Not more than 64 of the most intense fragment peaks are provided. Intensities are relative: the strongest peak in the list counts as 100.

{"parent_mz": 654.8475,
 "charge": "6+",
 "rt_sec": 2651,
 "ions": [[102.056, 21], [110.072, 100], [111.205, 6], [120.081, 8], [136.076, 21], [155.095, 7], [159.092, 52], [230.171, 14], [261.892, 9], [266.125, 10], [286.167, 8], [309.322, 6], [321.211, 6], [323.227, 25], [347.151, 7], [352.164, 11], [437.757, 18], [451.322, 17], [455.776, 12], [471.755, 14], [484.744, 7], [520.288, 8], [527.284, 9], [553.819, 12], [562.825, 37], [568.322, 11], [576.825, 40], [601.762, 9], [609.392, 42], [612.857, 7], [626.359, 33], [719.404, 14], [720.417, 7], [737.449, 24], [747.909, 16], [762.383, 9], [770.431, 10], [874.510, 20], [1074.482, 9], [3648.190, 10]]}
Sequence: [+304.2071]-VDHQTGPIVWGEPGTNGQHAFYQLIHQGTK[+304.2071]
P(correct): 90%
Other candidates: none found
Modified residues: a TMTpro tag on the N-terminus and a TMTpro tag on K30
Elemental formula: C165[13C]14H269N45[15N]4O50
Mass error: +1.3 ppm
Bonds covered: 10 of 29
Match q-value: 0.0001
Species: Mus musculus
Precursor neutral mass: 3923.041 Da
Peaks accounted for: imm E at 102.056, imm H at 110.072, imm F at 120.081, imm Y at 136.076, imm W at 159.092, internal HQ at 266.125, y5++ at 437.757, y1 at 451.322, b6++ at 471.755, b7++ at 520.288, b8++ at 576.825, y3 at 609.392, b9++ at 626.359, b10++ at 719.404, y4-NH3 at 720.417, y4 at 737.449, b11++ at 747.909, y5 at 874.510

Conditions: The material is from Mus musculus. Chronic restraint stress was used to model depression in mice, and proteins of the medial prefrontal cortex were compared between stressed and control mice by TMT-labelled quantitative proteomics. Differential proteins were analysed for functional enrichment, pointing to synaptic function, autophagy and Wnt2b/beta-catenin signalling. Recorded for this sample: material: medial prefrontal cortex. Protease for the digest: trypsin. The data come from Orbitrap Fusion Lumos.